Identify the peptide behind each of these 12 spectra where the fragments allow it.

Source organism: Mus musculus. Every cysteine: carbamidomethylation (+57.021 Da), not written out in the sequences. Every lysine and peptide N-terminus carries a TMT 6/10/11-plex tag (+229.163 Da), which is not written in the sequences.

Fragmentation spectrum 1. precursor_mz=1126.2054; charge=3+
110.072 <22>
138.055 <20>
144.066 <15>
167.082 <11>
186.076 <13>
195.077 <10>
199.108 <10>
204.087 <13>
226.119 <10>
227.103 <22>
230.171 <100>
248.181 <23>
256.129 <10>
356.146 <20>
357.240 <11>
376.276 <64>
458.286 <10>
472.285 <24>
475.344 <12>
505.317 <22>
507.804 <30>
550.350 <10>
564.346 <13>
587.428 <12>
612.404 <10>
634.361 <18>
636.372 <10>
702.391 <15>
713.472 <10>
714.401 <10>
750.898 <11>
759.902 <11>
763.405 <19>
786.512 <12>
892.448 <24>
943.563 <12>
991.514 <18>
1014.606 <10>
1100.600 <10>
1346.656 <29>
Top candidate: KGS[+79.9663]TEALSGCSVEADPEEVEEEEK
Assignment confidence: probable
Backbone bonds with an ion: 8 of 23; Order not fixed by the main ion series: G2-D15, P16-E18
Fragment annotation: {"376.276": "y1", "505.317": "y2", "634.361": "y3", "763.405": "y4", "892.448": "y5", "991.514": "y6", "1346.656": "y9", "587.428": "b1", "713.472": "b3-H3PO4", "357.240": "b3-H3PO4^2+", "943.563": "b5-H3PO4", "472.285": "b5-H3PO4^2+", "1014.606": "b6-H3PO4", "507.804": "b6-H3PO4^2+", "564.346": "b7-H3PO4^2+", "636.372": "b9-H3PO4^2+", "759.902": "b11-H3PO4^2+", "199.108": "int. PE-CO", "227.103": "int. PE", "356.146": "int. PEE", "230.171": "tag ion"}

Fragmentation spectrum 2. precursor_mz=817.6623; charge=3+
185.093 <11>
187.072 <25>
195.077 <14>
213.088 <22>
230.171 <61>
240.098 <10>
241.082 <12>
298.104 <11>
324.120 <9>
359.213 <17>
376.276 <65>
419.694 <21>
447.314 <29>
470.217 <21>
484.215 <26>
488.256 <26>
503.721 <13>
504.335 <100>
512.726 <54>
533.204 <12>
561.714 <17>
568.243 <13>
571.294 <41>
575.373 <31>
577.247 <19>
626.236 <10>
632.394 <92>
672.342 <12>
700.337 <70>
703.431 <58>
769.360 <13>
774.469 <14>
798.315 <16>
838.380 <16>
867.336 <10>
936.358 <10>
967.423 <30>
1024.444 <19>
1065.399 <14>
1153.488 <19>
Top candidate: EET[+79.9663]ES[+79.9663]S[+79.9663]EGEETAAGAGAK
Assignment confidence: probable
Backbone bonds with an ion: 10 of 17; Order not fixed by the main ion series: T3-E4, S5-T11
Fragment annotation: {"376.276": "y1", "447.314": "y2", "504.335": "y3", "575.373": "y4", "632.394": "y5", "703.431": "y6", "774.469": "y7", "359.213": "b1", "488.256": "b2", "798.315": "b4", "571.294": "b3-H3PO4", "700.337": "b4-H3PO4", "867.336": "b5-H3PO4", "187.072": "int. EG", "230.171": "tag ion"}

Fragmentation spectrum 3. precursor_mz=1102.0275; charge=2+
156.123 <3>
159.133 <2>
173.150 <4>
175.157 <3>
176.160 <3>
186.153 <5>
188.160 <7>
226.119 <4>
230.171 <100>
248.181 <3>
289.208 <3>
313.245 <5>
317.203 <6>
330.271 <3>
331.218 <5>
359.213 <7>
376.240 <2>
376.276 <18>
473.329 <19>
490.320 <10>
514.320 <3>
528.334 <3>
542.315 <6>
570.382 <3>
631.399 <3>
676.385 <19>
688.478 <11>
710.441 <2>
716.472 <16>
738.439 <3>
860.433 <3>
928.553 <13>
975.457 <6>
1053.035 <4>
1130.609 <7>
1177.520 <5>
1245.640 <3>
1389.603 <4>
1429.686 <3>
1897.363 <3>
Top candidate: EKPDSDDS[+79.9663]DGENK
Assignment confidence: secure
Backbone bonds with an ion: 8 of 12; Order not fixed by the main ion series: P3-D4, S5-D6, S8-D9, G10-E11
Fragment annotation: {"376.276": "y1", "490.320": "y2", "676.385": "y4", "359.213": "b1", "716.472": "b2", "928.553": "b4", "1130.609": "b6", "1245.640": "b7", "860.433": "y6-H3PO4", "975.457": "y7-H3PO4", "1177.520": "y9-H3PO4", "1389.603": "y11-H3PO4", "1429.686": "b9-H3PO4", "331.218": "a1", "688.478": "a2", "1053.035": "parent-H3PO4^2+", "230.171": "tag ion"}

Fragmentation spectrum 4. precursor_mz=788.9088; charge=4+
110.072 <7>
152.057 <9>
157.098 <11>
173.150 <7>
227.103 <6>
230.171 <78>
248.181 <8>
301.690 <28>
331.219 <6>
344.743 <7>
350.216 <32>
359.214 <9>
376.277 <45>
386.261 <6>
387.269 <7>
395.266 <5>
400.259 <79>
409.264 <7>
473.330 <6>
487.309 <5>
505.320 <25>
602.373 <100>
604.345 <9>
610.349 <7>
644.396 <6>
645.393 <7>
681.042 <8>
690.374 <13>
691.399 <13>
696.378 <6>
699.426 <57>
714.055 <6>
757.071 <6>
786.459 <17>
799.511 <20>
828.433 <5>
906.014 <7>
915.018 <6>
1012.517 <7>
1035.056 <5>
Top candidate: EKT[+79.9663]PSPKEEDEEAESPPEK
Assignment confidence: uncertain
Other candidates: EKTPS[+79.9663]PKEEDEEAESPPEK (outside chance)
Same sequence; the site is what is uncertain.
Fragment annotation (first sequence): {"376.277": "y1", "505.320": "y2", "602.373": "y3", "301.690": "y3^2+", "699.426": "y4", "350.216": "y4^2+", "786.459": "y5", "359.214": "b1", "487.309": "y2-H2O", "799.511": "b3-H3PO4", "400.259": "b3-H3PO4^2+", "906.014": "b10-H3PO4^2+", "1035.056": "b12-H3PO4^2+", "331.219": "a1", "227.103": "int. PE", "828.433": "int. PKEED", "230.171": "tag ion"}

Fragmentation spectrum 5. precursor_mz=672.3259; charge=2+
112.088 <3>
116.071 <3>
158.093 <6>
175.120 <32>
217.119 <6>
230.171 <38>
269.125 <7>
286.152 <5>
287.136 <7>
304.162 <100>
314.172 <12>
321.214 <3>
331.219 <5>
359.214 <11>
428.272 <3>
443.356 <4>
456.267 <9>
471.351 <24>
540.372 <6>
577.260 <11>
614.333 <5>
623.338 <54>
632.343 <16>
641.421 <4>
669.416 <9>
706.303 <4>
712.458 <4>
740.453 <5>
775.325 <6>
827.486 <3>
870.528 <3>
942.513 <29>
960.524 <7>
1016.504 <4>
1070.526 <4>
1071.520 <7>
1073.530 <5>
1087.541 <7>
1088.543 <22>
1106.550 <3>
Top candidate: no confident match

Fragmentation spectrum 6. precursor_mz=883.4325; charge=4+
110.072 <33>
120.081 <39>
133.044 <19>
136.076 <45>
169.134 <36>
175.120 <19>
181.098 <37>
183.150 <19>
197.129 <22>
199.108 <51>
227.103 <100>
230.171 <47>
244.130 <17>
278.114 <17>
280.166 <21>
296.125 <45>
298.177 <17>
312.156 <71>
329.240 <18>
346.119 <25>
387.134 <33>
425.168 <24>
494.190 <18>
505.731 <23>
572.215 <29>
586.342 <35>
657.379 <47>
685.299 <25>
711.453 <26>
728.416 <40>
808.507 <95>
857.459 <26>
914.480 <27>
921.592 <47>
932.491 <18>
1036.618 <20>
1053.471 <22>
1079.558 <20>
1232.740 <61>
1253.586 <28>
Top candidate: unassigned

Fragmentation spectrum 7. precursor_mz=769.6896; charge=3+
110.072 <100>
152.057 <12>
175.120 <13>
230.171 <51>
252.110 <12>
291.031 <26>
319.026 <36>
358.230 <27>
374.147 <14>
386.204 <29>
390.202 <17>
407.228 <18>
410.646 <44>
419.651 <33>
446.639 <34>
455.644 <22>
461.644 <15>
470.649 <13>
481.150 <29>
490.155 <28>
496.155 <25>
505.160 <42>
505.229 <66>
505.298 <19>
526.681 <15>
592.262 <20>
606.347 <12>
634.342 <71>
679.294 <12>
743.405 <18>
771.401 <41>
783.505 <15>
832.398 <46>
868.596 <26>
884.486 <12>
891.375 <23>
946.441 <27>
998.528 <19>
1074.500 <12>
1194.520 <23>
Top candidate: QFEHLNHQNPNTFES[+79.9663]R
Assignment confidence: favoured
Other candidates: QFEHLNHQNPNT[+79.9663]FESR (outside chance)
Same sequence; the site is what is uncertain.
Fragment annotation (first sequence): {"175.120": "y1", "358.230": "b1", "505.298": "b2", "634.342": "b3", "771.401": "b4", "386.204": "b4^2+", "884.486": "b5", "998.528": "b6", "832.398": "y7-H3PO4", "946.441": "y8-H3PO4", "1074.500": "y9-H3PO4", "606.347": "a3", "743.405": "a4", "110.072": "H immonium", "230.171": "tag ion"}

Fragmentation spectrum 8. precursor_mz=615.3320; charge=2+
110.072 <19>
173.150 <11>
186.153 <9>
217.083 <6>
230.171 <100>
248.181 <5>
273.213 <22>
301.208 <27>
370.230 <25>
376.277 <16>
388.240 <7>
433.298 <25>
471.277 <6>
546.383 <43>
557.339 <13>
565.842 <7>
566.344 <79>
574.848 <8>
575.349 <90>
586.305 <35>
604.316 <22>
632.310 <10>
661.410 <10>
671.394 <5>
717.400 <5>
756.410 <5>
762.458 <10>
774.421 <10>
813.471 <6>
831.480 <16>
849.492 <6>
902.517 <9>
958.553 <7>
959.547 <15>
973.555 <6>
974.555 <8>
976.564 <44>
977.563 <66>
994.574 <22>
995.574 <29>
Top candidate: AS[+79.9663]TDLGK
Assignment confidence: favoured
Other candidates: AST[+79.9663]DLGK (outside chance)
Same sequence; the site is what is uncertain.
Fragment annotation (first sequence): {"376.277": "y1", "433.298": "y2", "546.383": "y3", "661.410": "y4", "762.458": "y5", "301.208": "b1", "831.480": "y6-H3PO4", "370.230": "b2-H3PO4", "471.277": "b3-H3PO4", "586.305": "b4-H3PO4", "756.410": "b6-H3PO4", "273.213": "a1", "566.344": "parent-H3PO4^2+", "230.171": "tag ion"}

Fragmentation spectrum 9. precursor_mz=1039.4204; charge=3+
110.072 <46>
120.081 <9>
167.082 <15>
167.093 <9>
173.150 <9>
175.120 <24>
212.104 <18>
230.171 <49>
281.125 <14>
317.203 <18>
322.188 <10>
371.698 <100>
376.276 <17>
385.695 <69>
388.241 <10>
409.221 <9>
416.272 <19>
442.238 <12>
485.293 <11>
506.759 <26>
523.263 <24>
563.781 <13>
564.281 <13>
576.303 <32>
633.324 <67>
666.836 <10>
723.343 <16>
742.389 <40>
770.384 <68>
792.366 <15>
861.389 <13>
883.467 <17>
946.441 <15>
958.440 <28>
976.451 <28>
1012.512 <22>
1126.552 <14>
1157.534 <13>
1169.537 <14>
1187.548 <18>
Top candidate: SVCGHLENTS[+79.9663]VGNS[+79.9663]PNPSS[+79.9663]AENSFR
Assignment confidence: favoured
Other candidates: SVCGHLENT[+79.9663]SVGNS[+79.9663]PNPSS[+79.9663]AENSFR (outside chance); SVCGHLENTS[+79.9663]VGNS[+79.9663]PNPS[+79.9663]SAENSFR (outside chance)
Same sequence; the site is what is uncertain.
Fragment annotation (first sequence): {"175.120": "y1", "322.188": "y2", "409.221": "y3", "523.263": "y4", "723.343": "y6", "317.203": "b1", "416.272": "b2", "576.303": "b3", "633.324": "b4", "770.384": "b5", "385.695": "b5^2+", "883.467": "b6", "442.238": "b6^2+", "1012.512": "b7", "506.759": "b7^2+", "1126.552": "b8", "563.781": "b8^2+", "792.366": "y7-H3PO4", "976.451": "y9-H3PO4", "1187.548": "y11-H3PO4", "742.389": "a5", "212.104": "int. PN", "110.072": "H immonium", "120.081": "F immonium", "230.171": "tag ion", "564.281": "b8^2+ M+1"}

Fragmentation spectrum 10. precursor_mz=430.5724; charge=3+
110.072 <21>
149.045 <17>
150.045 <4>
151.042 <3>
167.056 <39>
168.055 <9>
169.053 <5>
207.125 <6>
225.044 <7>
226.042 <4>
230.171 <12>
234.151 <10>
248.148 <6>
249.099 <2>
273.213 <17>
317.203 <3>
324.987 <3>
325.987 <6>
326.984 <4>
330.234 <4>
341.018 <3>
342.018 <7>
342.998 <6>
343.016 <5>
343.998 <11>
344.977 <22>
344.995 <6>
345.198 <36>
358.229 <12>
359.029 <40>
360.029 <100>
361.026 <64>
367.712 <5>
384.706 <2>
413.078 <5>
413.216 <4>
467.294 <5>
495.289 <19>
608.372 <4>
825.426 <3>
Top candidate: none found

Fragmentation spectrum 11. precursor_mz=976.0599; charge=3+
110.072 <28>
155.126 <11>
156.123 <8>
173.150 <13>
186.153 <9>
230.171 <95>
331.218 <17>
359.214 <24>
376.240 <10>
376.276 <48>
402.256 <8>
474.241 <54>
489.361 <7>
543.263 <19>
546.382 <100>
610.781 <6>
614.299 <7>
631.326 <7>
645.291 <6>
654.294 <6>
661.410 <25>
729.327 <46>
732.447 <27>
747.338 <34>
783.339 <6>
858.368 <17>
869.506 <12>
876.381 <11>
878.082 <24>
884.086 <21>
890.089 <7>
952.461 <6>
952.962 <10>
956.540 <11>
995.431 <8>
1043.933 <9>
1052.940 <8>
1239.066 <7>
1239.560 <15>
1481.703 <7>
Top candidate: EDSADEHRS[+79.9663]S[+79.9663]EEES[+79.9663]HADGLK
Assignment confidence: uncertain
Other candidates: EDS[+79.9663]ADEHRS[+79.9663]S[+79.9663]EEESHADGLK (outside chance); EDS[+79.9663]ADEHRS[+79.9663]SEEES[+79.9663]HADGLK (outside chance)
Same sequence; the site is what is uncertain.
Fragment annotation (first sequence): {"376.276": "y1", "489.361": "y2", "546.382": "y3", "661.410": "y4", "732.447": "y5", "869.506": "y6", "359.214": "b1", "474.241": "b2", "747.338": "b5", "876.381": "b6", "543.263": "b3-H2O", "614.299": "b4-H2O", "729.327": "b5-H2O", "858.368": "b6-H2O", "995.431": "b7-H2O", "110.072": "H immonium", "230.171": "tag ion"}

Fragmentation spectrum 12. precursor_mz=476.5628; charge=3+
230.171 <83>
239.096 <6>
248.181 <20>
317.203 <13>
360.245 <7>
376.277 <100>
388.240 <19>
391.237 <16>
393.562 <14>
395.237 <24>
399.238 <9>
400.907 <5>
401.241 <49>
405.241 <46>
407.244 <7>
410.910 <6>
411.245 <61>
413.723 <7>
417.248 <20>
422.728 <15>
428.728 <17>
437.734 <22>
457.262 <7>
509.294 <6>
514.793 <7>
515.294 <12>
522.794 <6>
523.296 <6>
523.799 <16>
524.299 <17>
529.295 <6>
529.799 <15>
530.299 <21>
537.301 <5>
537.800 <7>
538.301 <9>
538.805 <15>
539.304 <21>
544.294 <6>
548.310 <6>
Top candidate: SAS[+79.9663]SSS[+79.9663]RK
Assignment confidence: outside chance
Other candidates: SAS[+79.9663]SS[+79.9663]SRK (outside chance); SASSS[+79.9663]S[+79.9663]RK (outside chance); SASS[+79.9663]S[+79.9663]SRK (outside chance)
Same sequence; the site is what is uncertain.
Fragment annotation (first sequence): {"376.277": "y1", "317.203": "b1", "388.240": "b2", "457.262": "b3-H3PO4", "544.294": "b4-H3PO4", "360.245": "a2", "230.171": "tag ion"}